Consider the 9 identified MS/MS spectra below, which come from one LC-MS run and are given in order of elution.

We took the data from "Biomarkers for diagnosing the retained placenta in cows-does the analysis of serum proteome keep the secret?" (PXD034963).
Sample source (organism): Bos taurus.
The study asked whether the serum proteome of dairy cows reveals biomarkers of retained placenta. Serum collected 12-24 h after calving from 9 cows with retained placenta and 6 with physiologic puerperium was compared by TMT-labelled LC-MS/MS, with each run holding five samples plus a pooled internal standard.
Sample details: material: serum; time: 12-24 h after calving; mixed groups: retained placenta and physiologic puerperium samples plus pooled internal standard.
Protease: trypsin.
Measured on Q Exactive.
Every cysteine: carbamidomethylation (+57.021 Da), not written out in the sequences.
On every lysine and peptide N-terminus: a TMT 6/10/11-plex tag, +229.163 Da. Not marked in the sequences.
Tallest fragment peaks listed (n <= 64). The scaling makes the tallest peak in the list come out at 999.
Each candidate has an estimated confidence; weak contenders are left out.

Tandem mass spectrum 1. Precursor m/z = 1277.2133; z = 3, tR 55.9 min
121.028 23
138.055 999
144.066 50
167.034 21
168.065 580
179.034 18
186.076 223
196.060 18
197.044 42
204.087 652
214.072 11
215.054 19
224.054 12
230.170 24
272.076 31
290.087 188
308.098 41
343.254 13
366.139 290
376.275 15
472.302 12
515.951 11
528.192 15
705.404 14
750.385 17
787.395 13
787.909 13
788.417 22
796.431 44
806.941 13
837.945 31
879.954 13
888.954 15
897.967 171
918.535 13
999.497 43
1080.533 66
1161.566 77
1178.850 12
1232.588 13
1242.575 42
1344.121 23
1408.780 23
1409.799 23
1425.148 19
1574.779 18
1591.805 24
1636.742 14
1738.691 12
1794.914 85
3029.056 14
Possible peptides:
1. IEYDHNTN(HexNAc4Hex5NeuGc2)K selected as M+1 (confidence 90%)
Modified residues: an N-glycan of composition HexNAc4Hex5NeuGc2 on N8
Share of listed intensity explained: 88%
Observed mass: 3828.618 Da (M+1 peak)
Assigned peaks: ox HexNAc fragment 138.055 | ox HexNAc fragment 144.066 | ox HexNAc-2H2O 168.065 | ox HexNAc-H2O 186.076 | ox HexNAc 204.087 | intact tag 230.170 | ox NeuGc-H2O 290.087 | ox NeuGc 308.098 | b1 343.254 | ox HexHexNAc 366.139 | y1 376.275 | b2 472.302 | ox Hex2HexNAc 528.192 | y4 705.404 | b4 750.385 | Y0^2 796.431 | Y1^2 897.967 | Y2^2 999.497 | Y3^2 1080.533 | Y4^2 1161.566 | y8-NH3 1232.588 | Y5^2 1242.575 | Y1 1794.914

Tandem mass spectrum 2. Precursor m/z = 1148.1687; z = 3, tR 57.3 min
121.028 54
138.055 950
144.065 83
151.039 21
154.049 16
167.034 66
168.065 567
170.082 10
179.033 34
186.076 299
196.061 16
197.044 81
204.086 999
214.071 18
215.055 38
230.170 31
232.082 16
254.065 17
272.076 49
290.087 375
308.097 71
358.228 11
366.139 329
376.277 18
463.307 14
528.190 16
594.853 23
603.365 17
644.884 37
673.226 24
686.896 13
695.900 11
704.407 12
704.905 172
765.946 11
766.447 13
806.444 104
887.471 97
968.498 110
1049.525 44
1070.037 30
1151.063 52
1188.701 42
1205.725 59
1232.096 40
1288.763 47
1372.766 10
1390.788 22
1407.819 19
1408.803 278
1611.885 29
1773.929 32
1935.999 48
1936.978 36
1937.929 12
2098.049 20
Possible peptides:
1. QN(HexNAc4Hex5NeuGc2)GTLSK (confidence 90%)
Modified residues: an N-glycan of composition HexNAc4Hex5NeuGc2 on N2
Share of listed intensity explained: 84%
Observed mass: 3441.484 Da
Assigned peaks: ox HexNAc fragment 138.055 | ox HexNAc fragment 144.065 | ox HexNAc-2H2O 168.065 | ox HexNAc-H2O 186.076 | ox HexNAc 204.086 | intact tag 230.170 | ox NeuGc-H2O 290.087 | ox NeuGc 308.097 | b1 358.228 | ox HexHexNAc 366.139 | y1 376.277 | y2 463.307 | ox Hex2HexNAc 528.190 | Y0^2 603.365 | Y1^2 704.905 | Y2^2 806.444 | Y3^2 887.471 | Y4^2 968.498 | Y5^2 1049.525 | Y0 1205.725 | Y1 1408.803 | Y2 1611.885 | Y3 1773.929 | Y4 1935.999 | Y5 2098.049

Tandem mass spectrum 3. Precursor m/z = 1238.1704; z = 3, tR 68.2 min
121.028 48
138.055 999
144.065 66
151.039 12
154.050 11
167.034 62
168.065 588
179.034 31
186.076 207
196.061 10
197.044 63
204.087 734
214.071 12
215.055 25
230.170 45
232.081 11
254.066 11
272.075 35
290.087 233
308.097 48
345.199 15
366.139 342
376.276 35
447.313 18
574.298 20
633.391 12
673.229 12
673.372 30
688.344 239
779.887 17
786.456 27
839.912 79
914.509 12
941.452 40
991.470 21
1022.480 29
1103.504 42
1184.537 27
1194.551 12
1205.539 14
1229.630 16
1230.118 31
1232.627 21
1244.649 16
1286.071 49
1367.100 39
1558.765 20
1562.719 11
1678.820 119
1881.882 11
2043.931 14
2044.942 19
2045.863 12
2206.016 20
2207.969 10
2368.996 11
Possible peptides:
1. EN(HexNAc4Hex5NeuGc2)ISDPTSPMR (confidence 90%)
Modified residues: an N-glycan of composition HexNAc4Hex5NeuGc2 on N2
Share of listed intensity explained: 83%
Observed mass: 3711.489 Da
Assigned peaks: ox HexNAc fragment 138.055 | ox HexNAc fragment 144.065 | ox HexNAc-2H2O 168.065 | ox HexNAc-H2O 186.076 | ox HexNAc 204.087 | intact tag 230.170 | ox NeuGc-H2O 290.087 | ox NeuGc 308.097 | ox HexHexNAc 366.139 | b4 673.372 | y6 688.344 | Y1^2 839.912 | Y2^2 941.452 | Y3^2 1022.480 | Y4^2 1103.504 | Y5^2 1184.537 | Y1 1678.820 | Y2 1881.882 | Y3 2043.931 | Y3+i 2044.942 | Y4 2206.016

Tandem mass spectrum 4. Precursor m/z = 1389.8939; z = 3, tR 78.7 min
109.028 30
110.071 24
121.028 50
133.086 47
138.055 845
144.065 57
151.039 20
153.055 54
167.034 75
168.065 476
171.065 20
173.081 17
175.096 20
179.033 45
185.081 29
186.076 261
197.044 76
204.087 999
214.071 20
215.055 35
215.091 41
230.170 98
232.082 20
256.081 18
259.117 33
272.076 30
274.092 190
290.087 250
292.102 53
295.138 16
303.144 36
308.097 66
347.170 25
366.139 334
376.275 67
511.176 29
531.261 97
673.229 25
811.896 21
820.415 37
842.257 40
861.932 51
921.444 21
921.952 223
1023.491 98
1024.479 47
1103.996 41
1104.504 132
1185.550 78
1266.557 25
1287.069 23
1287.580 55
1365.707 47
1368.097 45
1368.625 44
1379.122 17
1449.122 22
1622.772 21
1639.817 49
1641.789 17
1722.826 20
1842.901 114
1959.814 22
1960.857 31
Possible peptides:
1. EGDCPFQSN(HexNAc4Hex5NeuAc1NeuGc2)K (confidence 90%)
Modified residues: an N-glycan of composition HexNAc4Hex5NeuAc1NeuGc2 on N9
Share of listed intensity explained: 76%
Observed mass: 4166.660 Da
Assigned peaks: ox HexNAc fragment 138.055 | ox HexNAc fragment 144.065 | ox HexNAc-2H2O 168.065 | ox HexNAc-H2O 186.076 | ox HexNAc 204.087 | intact tag 230.170 | ox NeuAc-H2O 274.092 | ox NeuGc-H2O 290.087 | ox NeuAc 292.102 | ox NeuGc 308.097 | ox HexHexNAc 366.139 | y1 376.275 | b3 531.261 | Y0^2 820.415 | Y1^2 921.952 | Y2^2 1023.491 | Y3^2 1104.504 | Y4^2 1185.550 | Y5^2 1266.557 | Y0 1639.817 | Y1 1842.901

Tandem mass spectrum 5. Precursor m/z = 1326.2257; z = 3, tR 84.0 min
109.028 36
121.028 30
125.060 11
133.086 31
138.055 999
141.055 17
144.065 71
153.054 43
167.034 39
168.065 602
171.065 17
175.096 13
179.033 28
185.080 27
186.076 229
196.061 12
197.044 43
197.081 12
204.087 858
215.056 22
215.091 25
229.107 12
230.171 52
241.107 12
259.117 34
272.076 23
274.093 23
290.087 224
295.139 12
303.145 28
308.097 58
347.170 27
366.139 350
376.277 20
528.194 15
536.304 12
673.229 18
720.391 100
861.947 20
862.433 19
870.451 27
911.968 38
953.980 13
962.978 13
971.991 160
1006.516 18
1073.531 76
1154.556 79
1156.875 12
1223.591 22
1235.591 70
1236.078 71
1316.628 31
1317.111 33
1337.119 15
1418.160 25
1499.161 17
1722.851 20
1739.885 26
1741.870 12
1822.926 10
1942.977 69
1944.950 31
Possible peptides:
1. FGN(HexNAc4Hex5NeuGc2)WSAQPSCK (confidence 90%)
Modified residues: an N-glycan of composition HexNAc4Hex5NeuGc2 on N3
Share of listed intensity explained: 81%
Observed mass: 3975.655 Da
Assigned peaks: ox HexNAc fragment 138.055 | ox HexNAc fragment 144.065 | ox HexNAc-2H2O 168.065 | ox HexNAc-H2O 186.076 | ox HexNAc 204.087 | intact tag 230.171 | ox NeuGc-H2O 290.087 | ox NeuGc 308.097 | ox HexHexNAc 366.139 | y1 376.277 | ox Hex2HexNAc 528.194 | y2 536.304 | y4 720.391 | Y0^2 870.451 | Y1^2 971.991 | y7 1006.516 | Y2^2 1073.531 | Y3^2 1154.556 | Y4^2 1235.591 | Y5^2 1316.628 | Y0 1739.885 | Y1 1942.977

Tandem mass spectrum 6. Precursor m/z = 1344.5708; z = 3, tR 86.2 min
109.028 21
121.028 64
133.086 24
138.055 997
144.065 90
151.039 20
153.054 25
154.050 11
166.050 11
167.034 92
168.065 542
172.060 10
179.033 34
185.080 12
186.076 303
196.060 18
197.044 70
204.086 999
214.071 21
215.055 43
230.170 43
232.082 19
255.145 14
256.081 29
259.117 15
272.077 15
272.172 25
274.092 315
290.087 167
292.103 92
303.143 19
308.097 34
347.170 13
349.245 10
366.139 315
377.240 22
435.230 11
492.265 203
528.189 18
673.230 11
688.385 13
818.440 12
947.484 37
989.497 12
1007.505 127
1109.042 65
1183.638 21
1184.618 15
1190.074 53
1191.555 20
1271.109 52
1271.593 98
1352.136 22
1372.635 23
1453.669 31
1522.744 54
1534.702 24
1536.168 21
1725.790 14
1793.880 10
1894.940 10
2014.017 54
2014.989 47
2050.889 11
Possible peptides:
1. FDPVTGEVN(HexNAc4Hex5NeuAc1NeuGc1)STYPR (confidence 90%)
Modified residues: an N-glycan of composition HexNAc4Hex5NeuAc1NeuGc1 on N9
Share of listed intensity explained: 79%
Observed mass: 4030.691 Da
Assigned peaks: ox HexNAc fragment 138.055 | ox HexNAc fragment 144.065 | ox HexNAc-2H2O 168.065 | ox HexNAc-H2O 186.076 | ox HexNAc 204.086 | intact tag 230.170 | y2-NH3 255.145 | y2 272.172 | ox NeuAc-H2O 274.092 | ox NeuGc-H2O 290.087 | ox NeuAc 292.103 | ox NeuGc 308.097 | a1 349.245 | ox HexHexNAc 366.139 | b1 377.240 | y3 435.230 | b2 492.265 | ox Hex2HexNAc 528.189 | b4 688.385 | Y1^2 1007.505 | Y2^2 1109.042 | Y3^2 1190.074

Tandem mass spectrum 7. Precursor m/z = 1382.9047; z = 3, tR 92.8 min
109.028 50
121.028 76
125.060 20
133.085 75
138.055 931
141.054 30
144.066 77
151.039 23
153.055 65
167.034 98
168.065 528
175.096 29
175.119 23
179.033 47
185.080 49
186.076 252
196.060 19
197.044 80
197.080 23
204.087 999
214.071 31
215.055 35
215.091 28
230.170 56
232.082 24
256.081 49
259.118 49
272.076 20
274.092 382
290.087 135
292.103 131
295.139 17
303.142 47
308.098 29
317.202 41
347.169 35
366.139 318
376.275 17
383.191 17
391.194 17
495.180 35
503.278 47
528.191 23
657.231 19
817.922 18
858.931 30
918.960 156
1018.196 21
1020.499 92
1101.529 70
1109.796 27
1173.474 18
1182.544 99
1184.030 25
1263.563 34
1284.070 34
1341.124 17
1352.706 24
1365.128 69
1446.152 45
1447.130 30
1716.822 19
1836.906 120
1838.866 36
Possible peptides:
1. SWPAVGN(HexNAc4Hex5NeuAc2NeuGc1)CSSAIR selected as M+1 (confidence 90%)
Modified residues: an N-glycan of composition HexNAc4Hex5NeuAc2NeuGc1 on N7
Share of listed intensity explained: 76%
Observed mass: 4145.692 Da (M+1 peak)
Assigned peaks: ox HexNAc fragment 138.055 | ox HexNAc fragment 144.066 | ox HexNAc-2H2O 168.065 | y1 175.119 | ox HexNAc-H2O 186.076 | ox HexNAc 204.087 | intact tag 230.170 | ox NeuAc-H2O 274.092 | ox NeuGc-H2O 290.087 | ox NeuAc 292.103 | ox NeuGc 308.098 | b1 317.202 | y6^2 347.169 | ox HexHexNAc 366.139 | b2 503.278 | ox Hex2HexNAc 528.191 | ox HexHexNAcNeuAc 657.231 | Y1^2 918.960 | Y2^2 1020.499 | b8 1101.529 | Y4^2 1182.544 | Y5^2 1263.563 | Y1 1836.906

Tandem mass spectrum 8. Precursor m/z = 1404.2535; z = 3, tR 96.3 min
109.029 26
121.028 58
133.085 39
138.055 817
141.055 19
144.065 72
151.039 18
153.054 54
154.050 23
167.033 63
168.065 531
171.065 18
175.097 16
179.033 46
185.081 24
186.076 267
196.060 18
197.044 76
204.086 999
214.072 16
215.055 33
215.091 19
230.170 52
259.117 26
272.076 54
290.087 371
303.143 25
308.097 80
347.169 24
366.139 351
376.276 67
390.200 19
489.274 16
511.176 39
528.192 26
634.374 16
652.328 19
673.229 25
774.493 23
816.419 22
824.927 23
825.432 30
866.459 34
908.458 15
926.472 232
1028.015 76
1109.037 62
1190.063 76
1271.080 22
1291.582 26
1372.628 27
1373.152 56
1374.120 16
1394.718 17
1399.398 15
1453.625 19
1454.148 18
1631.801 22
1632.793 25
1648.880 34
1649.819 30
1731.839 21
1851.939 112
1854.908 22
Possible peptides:
1. CVYN(HexNAc4Hex7NeuGc2)CSFIK selected as M+1 (confidence 90%)
Modified residues: an N-glycan of composition HexNAc4Hex7NeuGc2 on N4
Share of listed intensity explained: 79%
Observed mass: 4209.739 Da (M+1 peak)
Assigned peaks: ox HexNAc fragment 138.055 | ox HexNAc fragment 144.065 | ox HexNAc-2H2O 168.065 | ox HexNAc-H2O 186.076 | ox HexNAc 204.086 | intact tag 230.170 | ox NeuGc-H2O 290.087 | ox NeuGc 308.097 | ox HexHexNAc 366.139 | y1 376.276 | b1 390.200 | b2 489.274 | ox Hex2HexNAc 528.192 | b3 652.328 | Y0^2 824.927 | Y0^2+i 825.432 | y5-NH3 866.459 | Y1^2 926.472 | Y2^2 1028.015 | Y3^2 1109.037 | Y4^2 1190.063 | Y5^2 1271.080 | Y0 1648.880 | Y1 1851.939

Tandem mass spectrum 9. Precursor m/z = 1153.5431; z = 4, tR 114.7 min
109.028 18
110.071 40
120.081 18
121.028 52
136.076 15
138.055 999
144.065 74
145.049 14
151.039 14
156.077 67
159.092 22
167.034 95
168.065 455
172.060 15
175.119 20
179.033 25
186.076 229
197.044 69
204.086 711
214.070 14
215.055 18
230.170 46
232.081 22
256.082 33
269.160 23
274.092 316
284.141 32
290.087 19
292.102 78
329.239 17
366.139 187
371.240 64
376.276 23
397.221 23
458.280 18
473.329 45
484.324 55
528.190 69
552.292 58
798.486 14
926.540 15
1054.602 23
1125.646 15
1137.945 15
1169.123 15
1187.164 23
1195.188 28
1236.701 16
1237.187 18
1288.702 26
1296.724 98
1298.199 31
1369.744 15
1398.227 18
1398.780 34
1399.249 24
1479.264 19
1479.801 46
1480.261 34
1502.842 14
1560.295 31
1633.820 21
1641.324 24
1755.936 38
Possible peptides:
1. VTN(HexNAc4Hex6Fuc1NeuAc1)ETLTLTFTVLQDIPVR (confidence 90%)
Modified residues: an N-glycan of composition HexNAc4Hex6Fuc1NeuAc1 on N3
Share of listed intensity explained: 74%
Observed mass: 4610.143 Da
Assigned peaks: imm(F) 120.081 | ox HexNAc fragment 138.055 | ox HexNAc fragment 144.065 | ox HexNAc-2H2O 168.065 | y1 175.119 | ox HexNAc-H2O 186.076 | ox HexNAc 204.086 | intact tag 230.170 | ox NeuAc-H2O 274.092 | ox NeuAc 292.102 | b1 329.239 | ox HexHexNAc 366.139 | y3 371.240 | y4 484.324 | ox Hex2HexNAc 528.190 | Y0^2 1195.188 | Y1^2 1296.724 | Y1+Fuc^2 1369.744 | y13 1502.842 | Y4^2 1560.295 | Y5^2 1641.324